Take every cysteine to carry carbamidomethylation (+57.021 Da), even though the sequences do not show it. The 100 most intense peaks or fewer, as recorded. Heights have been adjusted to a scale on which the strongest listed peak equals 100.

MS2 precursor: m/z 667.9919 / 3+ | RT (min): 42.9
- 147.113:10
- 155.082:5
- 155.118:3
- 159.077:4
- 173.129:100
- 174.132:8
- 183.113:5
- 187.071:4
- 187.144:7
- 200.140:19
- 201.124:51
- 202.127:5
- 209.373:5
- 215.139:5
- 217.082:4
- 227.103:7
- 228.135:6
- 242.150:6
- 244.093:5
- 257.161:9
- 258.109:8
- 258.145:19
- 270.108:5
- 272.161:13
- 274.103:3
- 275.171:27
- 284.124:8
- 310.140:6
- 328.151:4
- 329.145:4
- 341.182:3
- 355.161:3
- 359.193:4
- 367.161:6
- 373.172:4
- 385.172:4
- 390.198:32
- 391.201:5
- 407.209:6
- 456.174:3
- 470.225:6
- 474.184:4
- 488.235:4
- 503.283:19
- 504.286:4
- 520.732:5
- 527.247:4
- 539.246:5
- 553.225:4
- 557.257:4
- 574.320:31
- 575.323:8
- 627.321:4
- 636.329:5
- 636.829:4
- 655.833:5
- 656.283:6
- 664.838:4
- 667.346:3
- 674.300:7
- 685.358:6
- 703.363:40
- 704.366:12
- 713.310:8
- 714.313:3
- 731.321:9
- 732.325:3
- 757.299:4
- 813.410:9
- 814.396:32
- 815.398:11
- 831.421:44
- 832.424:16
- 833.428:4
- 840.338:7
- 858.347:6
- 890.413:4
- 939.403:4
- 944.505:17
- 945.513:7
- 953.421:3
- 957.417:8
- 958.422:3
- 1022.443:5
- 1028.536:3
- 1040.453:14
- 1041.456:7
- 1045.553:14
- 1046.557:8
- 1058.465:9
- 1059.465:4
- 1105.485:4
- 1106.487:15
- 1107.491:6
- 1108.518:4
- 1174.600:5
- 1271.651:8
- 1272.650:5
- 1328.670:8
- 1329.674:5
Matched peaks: 147.113 y1 +K, 275.171 y2 +Q, 390.198 y3 +D, 503.283 y4 +L, 574.320 y5 +A, 703.363 y6 +E, 831.421 y7 +Q, 944.505 y8 +L, 1045.553 y9 +T, 1174.600 y10 +E, 1271.651 y11 +P, 636.329 y11^2, 1328.670 y12 +G, 664.838 y12^2, 201.124 b2 +TV, 272.161 b3 +A, 359.193 b4 +S, 488.235 b5 +E, 674.300 b7 +GE, 731.321 b8 +G, 957.417 b10 +PE, 1058.465 b11 +T, 257.161 y2-18, 258.145 y2-17, 373.172 y3-17, 685.358 y6-18, 813.410 y7-18, 814.396 y7-17, 407.209 y7-18^2, 1028.536 y9-17, 627.321 y11-18^2, 655.833 y12-18^2, 183.113 b2-18, 341.182 b4-18, 470.225 b5-18, 527.247 b6-18, 656.283 b7-18, 713.310 b8-18, 939.403 b10-18, 1040.453 b11-18, 173.129 a2, 155.082 int(GP), 159.077 int(AS), 187.071 int(EG), 187.144 int(TL-28), 215.139 int(TL), 217.082 int(SE), 227.103 int(PE), 242.150 int(LQ), 244.093 int(DQ), 258.109 int(QE), 274.103 int(SEG), 284.124 int(EGP), 310.140 int(PET-18), 328.151 int(PET), 329.145 int(QEA), 385.172 int(GPET), 174.132 a2+i, 202.127 b2+i, 391.201 y3+i, 504.286 y4+i, 575.323 y5+i, 636.829 y11^2+i, 704.366 y6+i, 714.313 b8-18+i, 732.325 b8+i, 815.398 y7-17+i, 832.424 y7+i, 833.428 y7+2i, 945.513 y8+i, 958.422 b10+i, 1041.456 b11-18+i, 1046.557 y9+i, 1059.465 b11+i, 1272.650 y11+i, 1329.674 y12+i
First choice: TVASEGEGPETLQEALDQK
Match probability: 0.99
Alternatives: none
Mods: none; Elemental formula: C83H136N22O35; Calculated monoisotopic mass: 2000.9538 Da; Precursor mass error: +0.0 ppm; Explained intensity: 86%; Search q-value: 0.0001; Species: Synechocystis sp.; Neutral mass: 2000.954 Da; Order not fixed by the main ion series: T1-V2, G6-E7

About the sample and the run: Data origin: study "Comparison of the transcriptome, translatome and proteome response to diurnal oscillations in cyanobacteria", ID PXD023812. Taxonomy: Synechocystis sp. PCC 6803 substr. GT-I. Sample conditions: strain: PCC 6803 substrain GT-I; material: cells; medium: BG-11; setting: turbidostat photobioreactor, artificial day-night light regime, 7% CO2. Proteins were proteolysed with trypsin. Spectra from Q Exactive HF, fragmentation method HCD.